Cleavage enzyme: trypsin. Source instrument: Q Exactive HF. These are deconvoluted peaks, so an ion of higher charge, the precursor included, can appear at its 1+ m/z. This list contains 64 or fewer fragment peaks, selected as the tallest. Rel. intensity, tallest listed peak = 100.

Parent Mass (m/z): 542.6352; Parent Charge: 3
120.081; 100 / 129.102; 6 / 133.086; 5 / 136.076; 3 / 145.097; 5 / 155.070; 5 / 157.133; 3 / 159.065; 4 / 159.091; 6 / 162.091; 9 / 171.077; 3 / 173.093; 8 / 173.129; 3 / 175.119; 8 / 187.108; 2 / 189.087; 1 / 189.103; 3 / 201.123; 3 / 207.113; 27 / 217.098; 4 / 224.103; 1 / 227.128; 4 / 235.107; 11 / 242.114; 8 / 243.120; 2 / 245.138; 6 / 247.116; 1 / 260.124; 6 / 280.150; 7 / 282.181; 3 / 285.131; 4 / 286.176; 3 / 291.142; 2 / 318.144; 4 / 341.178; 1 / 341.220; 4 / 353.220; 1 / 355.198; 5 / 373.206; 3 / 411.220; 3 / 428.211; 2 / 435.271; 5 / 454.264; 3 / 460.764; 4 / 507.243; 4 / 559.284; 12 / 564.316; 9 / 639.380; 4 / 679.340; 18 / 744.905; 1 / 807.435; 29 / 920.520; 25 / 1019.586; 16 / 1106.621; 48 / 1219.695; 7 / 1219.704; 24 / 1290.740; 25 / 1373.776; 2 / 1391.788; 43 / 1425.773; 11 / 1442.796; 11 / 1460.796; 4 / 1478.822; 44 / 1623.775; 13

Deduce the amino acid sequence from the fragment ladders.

The precursor at m/z 542.6352, charge 3+, has a neutral mass of 1624.884 Da.

For the y series, read from the C-terminus and start from water plus a proton (19.018):
y1 175.119: +156.101 = R
y3 435.271: +260.152 = a gap that may be F + L/I (this step gives no order)
y4 564.316: +129.045 = E
y5 679.340: +115.024 = D
y6 807.435: +128.095 = K
y7 920.520: +113.085 = L/I
y8 1019.586: +99.066 = V
y9 1106.621: +87.035 = S
y10 1219.704: +113.083 = L/I
y11 1290.740: +71.036 = A
y12 1391.788: +101.048 = T
y13 1478.822: +87.034 = S
Between the last y ion and the whole peptide (MH+): 147.07 = F

Combined: FSTALSVLKDE{260.152}R. These steps give only the mass of each gap. I and L are not distinguished.

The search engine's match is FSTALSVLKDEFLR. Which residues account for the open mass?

FL accounts for the 260.152 gap (calc. 260.152).
Calculated mass 1624.882 Da; observed 1624.884 Da.

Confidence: secure
Labelled peaks: y1+ = 175.119, y3+ = 435.271, y4+ = 564.316, y5+ = 679.340, y6+ = 807.435, y7+ = 920.520, y7++ = 460.764, y8+ = 1019.586, y9+ = 1106.621, y10+ = 1219.704, y11+ = 1290.740, y12+ = 1391.788, y13+ = 1478.822, b2+ = 235.107, y12-H2O+ = 1373.776, b2-H2O+ = 217.098, b3-H2O+ = 318.144, a2+ = 207.113, internal-TA-CO = 145.097, internal-ST-H2O = 171.077, internal-TA = 173.093, internal-LS-CO = 173.129, internal-SV = 187.108, internal-ST = 189.087, internal-LS = 201.123, internal-STA-H2O = 242.114, internal-STA = 260.124, internal-TAL = 286.176, internal-STAL = 373.206, immonium F = 120.081